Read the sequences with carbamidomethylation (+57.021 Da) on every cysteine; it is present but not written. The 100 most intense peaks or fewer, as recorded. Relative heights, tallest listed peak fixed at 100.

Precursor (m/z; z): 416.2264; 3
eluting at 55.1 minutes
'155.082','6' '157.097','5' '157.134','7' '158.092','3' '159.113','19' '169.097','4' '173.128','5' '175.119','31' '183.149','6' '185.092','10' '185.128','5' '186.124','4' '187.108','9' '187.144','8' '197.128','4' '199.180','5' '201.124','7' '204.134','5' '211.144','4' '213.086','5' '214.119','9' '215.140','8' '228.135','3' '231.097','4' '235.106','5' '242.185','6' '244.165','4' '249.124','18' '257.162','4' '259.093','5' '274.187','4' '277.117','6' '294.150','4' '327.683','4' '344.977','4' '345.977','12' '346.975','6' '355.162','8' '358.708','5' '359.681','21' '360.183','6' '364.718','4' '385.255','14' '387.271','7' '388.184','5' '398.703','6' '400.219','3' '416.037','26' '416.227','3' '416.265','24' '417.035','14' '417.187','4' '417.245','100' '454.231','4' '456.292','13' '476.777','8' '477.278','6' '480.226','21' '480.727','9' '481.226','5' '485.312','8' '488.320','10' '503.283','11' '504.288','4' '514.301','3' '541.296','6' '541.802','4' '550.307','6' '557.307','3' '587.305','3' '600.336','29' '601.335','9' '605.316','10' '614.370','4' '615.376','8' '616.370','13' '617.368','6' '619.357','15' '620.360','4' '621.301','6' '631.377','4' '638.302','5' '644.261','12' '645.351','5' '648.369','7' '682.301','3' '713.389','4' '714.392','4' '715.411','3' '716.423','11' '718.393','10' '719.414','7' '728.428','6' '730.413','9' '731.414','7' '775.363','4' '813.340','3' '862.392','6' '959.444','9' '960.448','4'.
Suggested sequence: FEELKPEQVK
Assignment confidence: 99%
Other candidates: n/a
Modifications: none | Formula: C57H91N13O18 | Mass error: -2.5 ppm | Explained intensity: 14% | Cleavages seen: 5 of 9 | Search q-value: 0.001 | From protein: PpiC domain-containing protein (aq_592, O66854) | Residues: 391-400 | Protein's organism: Aquifex aeolicus | Measured neutral mass: 1245.657 Da | Order taken from the database: E3-L4, E7-K10
Peak labels: a_2 (249.124) | b_2 (277.117) | y_6++ (364.718) | p+++ (416.227) | y_8-H2O++ (476.777) | y_8-H2O++ M+1 (477.278) | y_4 (503.283) | y_4 M+1 (504.288) | y_9-H2O++ (541.296) | y_9-H2O++ M+1 (541.802) | y_9++ (550.307) | y_5 (600.336) | y_5 M+1 (601.335) | y_6 (728.428)

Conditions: Species: Aquifex aeolicus. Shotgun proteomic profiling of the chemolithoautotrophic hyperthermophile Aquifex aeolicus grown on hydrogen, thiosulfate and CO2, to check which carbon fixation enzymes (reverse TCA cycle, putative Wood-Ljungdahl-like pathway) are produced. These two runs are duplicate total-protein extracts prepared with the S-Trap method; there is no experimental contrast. Recorded for this sample: strain: VF5; material: cells; medium: SME mineral medium with thiosulfate under H2/CO2; time: late exponential phase; extract: total protein extract (5% SDS), S-Trap digestion. Digestion was done with trypsin. MS instrument: Q Exactive | fragmentation: HCD.